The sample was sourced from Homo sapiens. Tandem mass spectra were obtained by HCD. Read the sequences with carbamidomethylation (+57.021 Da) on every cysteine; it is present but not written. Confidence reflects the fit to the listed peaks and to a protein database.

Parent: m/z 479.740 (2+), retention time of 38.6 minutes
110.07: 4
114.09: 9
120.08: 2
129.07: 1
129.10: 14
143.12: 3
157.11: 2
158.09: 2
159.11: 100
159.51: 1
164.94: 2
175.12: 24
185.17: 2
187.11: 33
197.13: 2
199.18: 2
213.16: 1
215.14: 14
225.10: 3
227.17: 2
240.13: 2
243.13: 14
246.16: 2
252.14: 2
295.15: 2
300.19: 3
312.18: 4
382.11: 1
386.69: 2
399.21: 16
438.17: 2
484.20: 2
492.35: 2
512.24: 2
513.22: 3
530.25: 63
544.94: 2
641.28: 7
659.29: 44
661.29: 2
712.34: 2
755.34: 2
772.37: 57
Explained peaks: 175.12 = y1 +R, 312.18 = y2 +H, 399.21 = y3 +S, 530.25 = y4 +M, 659.29 = y5 +E, 772.37 = y6 +L, 386.69 = y6^2, 187.11 = b2 +SV, 300.19 = b3 +L, 157.11 = y1-H2O, 158.09 = y1-NH3, 295.15 = y2-NH3, 512.24 = y4-H2O, 513.22 = y4-NH3, 641.28 = y5-H2O, 755.34 = y6-NH3, 159.11 = a2, 185.17 = int. VL-CO, 213.16 = int. VL, 215.14 = int. LE-CO, 225.10 = int. SH, 243.13 = int. LE, 110.07 = imm H
Best match: SVLEMSHR [almost certain]
Modifications: none | Chemical formula: C39H67N13O13S | Matched intensity: 88% | Measured neutral mass: 957.465 Da